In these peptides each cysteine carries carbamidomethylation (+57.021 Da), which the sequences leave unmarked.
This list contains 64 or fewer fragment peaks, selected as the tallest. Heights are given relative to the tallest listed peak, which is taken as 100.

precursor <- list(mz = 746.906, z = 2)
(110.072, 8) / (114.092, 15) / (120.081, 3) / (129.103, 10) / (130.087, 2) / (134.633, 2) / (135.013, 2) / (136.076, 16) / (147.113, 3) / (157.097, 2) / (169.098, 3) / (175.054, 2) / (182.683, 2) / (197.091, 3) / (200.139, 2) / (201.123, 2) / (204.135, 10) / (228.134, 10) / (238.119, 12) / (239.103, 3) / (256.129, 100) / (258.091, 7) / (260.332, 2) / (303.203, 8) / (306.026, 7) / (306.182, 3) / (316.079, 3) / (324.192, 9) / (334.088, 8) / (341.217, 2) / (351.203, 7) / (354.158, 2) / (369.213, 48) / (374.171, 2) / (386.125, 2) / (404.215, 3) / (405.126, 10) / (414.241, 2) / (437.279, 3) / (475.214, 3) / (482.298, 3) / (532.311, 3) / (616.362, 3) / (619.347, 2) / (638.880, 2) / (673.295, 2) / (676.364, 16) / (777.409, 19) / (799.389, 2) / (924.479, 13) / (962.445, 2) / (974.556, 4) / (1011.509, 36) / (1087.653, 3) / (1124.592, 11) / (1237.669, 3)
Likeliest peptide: (+42.01)-VNLLSFTGSTQVGK (leaning, 80%)
Precursor neutral mass: 1491.797 Da
Assignments:
(110.072, 8) (unassigned) / (114.092, 15) (a1) / (120.081, 3) (imm F) / (129.103, 10) (y1-H2O) / (130.087, 2) (y1-NH3) / (134.633, 2) (unassigned) / (135.013, 2) (unassigned) / (136.076, 16) (unassigned) / (147.113, 3) (y1) / (157.097, 2) (internal-VG) / (169.098, 3) (unassigned) / (175.054, 2) (unassigned) / (182.683, 2) (unassigned) / (197.091, 3) (unassigned) / (200.139, 2) (unassigned) / (201.123, 2) (internal-LS) / (204.135, 10) (y2) / (228.134, 10) (a2) / (238.119, 12) (b2-H2O) / (239.103, 3) (b2-NH3) / (256.129, 100) (b2) / (258.091, 7) (unassigned) / (260.332, 2) (unassigned) / (303.203, 8) (y3) / (306.026, 7) (unassigned) / (306.182, 3) (unassigned) / (316.079, 3) (unassigned) / (324.192, 9) (unassigned) / (334.088, 8) (unassigned) / (341.217, 2) (a3) / (351.203, 7) (b3-H2O) / (354.158, 2) (unassigned) / (369.213, 48) (b3) / (374.171, 2) (unassigned) / (386.125, 2) (unassigned) / (404.215, 3) (unassigned) / (405.126, 10) (unassigned) / (414.241, 2) (unassigned) / (437.279, 3) (unassigned) / (475.214, 3) (unassigned) / (482.298, 3) (b4) / (532.311, 3) (y5) / (616.362, 3) (unassigned) / (619.347, 2) (y6) / (638.880, 2) (unassigned) / (673.295, 2) (unassigned) / (676.364, 16) (y7) / (777.409, 19) (y8) / (799.389, 2) (unassigned) / (924.479, 13) (y9) / (962.445, 2) (unassigned) / (974.556, 4) (unassigned) / (1011.509, 36) (y10) / (1087.653, 3) (unassigned) / (1124.592, 11) (y11) / (1237.669, 3) (y12)

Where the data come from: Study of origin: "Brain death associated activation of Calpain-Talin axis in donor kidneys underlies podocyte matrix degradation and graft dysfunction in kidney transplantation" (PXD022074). The biological material was derived from Homo sapiens. Sample conditions: run type: fraction series; material: kidney cortex biopsy, pooled; fraction: gel slice 13. The digestion used trypsin. Run on Q Exactive HF.